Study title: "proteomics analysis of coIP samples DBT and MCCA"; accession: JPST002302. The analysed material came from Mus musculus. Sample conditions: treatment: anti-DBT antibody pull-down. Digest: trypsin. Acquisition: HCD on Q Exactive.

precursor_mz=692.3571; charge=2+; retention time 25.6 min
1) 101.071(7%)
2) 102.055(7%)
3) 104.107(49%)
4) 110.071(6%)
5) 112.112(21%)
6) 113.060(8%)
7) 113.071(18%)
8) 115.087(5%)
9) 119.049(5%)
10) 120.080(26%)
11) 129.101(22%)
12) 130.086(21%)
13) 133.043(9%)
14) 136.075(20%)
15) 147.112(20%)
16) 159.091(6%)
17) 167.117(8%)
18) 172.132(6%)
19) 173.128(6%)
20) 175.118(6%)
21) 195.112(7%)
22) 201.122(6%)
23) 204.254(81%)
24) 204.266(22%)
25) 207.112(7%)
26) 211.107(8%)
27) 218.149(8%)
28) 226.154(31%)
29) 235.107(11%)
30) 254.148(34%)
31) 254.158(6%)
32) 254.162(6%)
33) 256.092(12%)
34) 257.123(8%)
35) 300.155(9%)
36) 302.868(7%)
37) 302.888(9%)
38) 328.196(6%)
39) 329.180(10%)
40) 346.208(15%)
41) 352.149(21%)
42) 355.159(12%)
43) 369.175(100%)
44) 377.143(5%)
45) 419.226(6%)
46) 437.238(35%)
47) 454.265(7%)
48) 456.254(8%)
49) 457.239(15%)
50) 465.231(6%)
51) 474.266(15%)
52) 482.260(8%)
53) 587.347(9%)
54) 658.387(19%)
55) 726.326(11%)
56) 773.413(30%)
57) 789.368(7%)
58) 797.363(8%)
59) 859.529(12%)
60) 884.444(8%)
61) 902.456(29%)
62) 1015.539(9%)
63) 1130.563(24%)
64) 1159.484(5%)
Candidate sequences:
  (+26)-LNDLEDALQQAK (prob. 0.85)
  none of these (prob. 0.15)
Modified residues: an acetaldehyde adduct on the N-terminus
Monoisotopic mass: 1382.7042 Da
Precursor error: -3.3 ppm
Explained intensity: 56%
Cleavages seen: 10 of 11
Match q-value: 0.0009
Species: Homo sapiens
Neutral mass: 1382.700 Da
Assigned peaks:
b3 369.175
b2 254.148
a2 226.154
y7 773.413
y8 902.456
y10 1130.563
y1-H2O 129.101
b3-NH3 352.149
a1 112.112
y1-NH3 130.086
y1 147.112
y6 658.387
y4 474.266
y4-NH3 457.239
y3 346.208
b6 726.326
y3-NH3 329.180
y9 1015.539
y5 587.347
internal DAL 300.155
y4-H2O 456.254
b7 797.363
b4 482.260
y8-H2O 884.444
internal QQ 257.123
y2 218.149
a4 454.265
imm(Q) 101.071
imm(E) 102.055
b4-NH3 465.231
y2-NH3 201.122
y3-H2O 328.196